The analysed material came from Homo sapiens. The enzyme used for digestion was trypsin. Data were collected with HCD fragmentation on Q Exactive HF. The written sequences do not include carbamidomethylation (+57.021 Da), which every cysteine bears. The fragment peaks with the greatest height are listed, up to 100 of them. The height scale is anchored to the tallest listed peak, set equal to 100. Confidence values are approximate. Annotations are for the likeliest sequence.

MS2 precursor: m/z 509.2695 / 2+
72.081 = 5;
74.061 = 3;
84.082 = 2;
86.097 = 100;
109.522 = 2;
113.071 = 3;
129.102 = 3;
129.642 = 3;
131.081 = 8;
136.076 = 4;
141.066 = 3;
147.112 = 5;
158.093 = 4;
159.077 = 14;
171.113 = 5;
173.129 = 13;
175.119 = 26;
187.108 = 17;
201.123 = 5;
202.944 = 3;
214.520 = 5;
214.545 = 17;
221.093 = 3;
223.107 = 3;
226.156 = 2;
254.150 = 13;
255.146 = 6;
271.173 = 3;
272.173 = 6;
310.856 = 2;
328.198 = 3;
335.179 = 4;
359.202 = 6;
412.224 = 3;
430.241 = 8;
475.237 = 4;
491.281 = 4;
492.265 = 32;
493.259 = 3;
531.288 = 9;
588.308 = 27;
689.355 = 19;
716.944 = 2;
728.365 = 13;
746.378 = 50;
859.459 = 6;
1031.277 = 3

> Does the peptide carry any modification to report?
No, none.

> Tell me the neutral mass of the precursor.
Taking the proton mass 1.00728 off the m/z and then multiplying by 2 gives 1016.524 Da.

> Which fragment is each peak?
y1 +R 175.12 | y2 +P 272.17 | y3 +S 359.20 | y4 +A 430.24 | y5 +T 531.29 | y7 +TG 689.36 | y9 +LG 859.46 | b2 +AS 159.08 | b7 588.31 | b9 +AS 746.38 | y1-NH3 158.09 | y2-NH3 255.15 | b2-H2O 141.07 | b3-H2O 254.15 | b5-H2O 412.22 | b9-H2O 728.37 | a2 131.08 | internal LG 171.11 | internal SL-CO 173.13 | internal SL 201.12 | Imm-T 74.06 | Imm-L/I 86.10

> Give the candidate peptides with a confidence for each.
ASLGTGTASPR
Estimated confidence: 0.99

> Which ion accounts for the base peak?
m/z 86.097 is assigned as Imm-L/I, that is, the immonium ion of leucine or isoleucine.

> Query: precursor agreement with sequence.
Error -0.6 ppm vs. calculated m/z 509.2698.